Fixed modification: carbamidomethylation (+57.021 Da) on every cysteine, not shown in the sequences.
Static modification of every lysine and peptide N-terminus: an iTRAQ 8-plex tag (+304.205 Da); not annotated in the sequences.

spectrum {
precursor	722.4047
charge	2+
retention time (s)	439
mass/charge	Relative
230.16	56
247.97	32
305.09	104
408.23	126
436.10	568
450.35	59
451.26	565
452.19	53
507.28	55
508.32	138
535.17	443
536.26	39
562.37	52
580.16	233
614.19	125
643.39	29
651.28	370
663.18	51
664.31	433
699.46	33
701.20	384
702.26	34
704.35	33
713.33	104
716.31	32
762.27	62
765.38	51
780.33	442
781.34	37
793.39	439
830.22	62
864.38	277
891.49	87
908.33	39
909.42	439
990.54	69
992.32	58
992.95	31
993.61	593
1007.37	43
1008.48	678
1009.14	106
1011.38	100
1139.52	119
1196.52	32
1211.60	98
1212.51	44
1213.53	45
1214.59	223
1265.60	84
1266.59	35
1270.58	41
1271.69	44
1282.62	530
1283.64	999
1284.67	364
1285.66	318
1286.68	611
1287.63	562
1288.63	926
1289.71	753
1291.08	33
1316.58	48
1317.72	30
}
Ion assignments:
451.26 y1 +K
580.16 y2 +E
651.28 y3 +A
780.33 y4 +E
909.42 y5 +E
1008.48 y6 +V
436.10 b1 +M
535.17 b2 +V
664.31 b3 +E
793.39 b4 +E
864.38 b5 +A
562.37 y2-H2O
762.27 y4-H2O
891.49 y5-H2O
990.54 y6-H2O
408.23 a1
507.28 a2
765.38 a4
713.33 precursor-H2O²⁺
452.19 y1 isotope
536.26 b2 isotope
781.34 y4 isotope
ID: MVEEAEK [99%]
PTMs: only the fixed ones; Calculated monoisotopic mass: 1442.7900 Da; Intensity explained: 41%; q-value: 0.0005; Protein match: Endoplasmic reticulum chaperone BiP (KAR2, P16474); Observed mass: 1442.795 Da; Order not shown by the fragments: none

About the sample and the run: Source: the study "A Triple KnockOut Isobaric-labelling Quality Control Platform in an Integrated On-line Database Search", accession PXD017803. The sample was obtained from Saccharomyces cerevisiae. The protein sample was treated with trypsin for digestion. The experiment used CID for fragmentation. Fragment m/z values are accurate only to about 0.5.